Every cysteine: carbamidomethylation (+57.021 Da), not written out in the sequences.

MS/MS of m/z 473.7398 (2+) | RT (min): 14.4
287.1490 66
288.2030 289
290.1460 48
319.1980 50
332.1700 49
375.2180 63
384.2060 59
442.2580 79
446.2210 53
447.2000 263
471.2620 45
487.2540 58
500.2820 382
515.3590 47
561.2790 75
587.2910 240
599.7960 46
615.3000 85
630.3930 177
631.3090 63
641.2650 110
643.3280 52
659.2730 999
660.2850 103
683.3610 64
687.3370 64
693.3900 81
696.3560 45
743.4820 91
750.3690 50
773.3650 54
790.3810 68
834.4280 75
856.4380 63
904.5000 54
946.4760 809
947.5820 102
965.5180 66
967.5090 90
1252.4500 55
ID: (fo)-FRDPDLR
Match confidence: tentative
Precursor neutral mass: 945.465 Da
Fragment ions: b5 = 659.2730 | p = 946.4760 | y4 = 500.2820 | y2 = 288.2030 | b3 = 447.2000 | b5-18 = 641.2650 | y5 = 615.3000 | b2 = 332.1700

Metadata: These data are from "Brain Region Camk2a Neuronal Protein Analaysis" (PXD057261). Sample origin: Mus musculus. Sample conditions: extract: BONCAT-labelled protein enrichment (DBCO beads). The proteins had been digested by trypsin. The spectra were recorded on timsTOF Pro.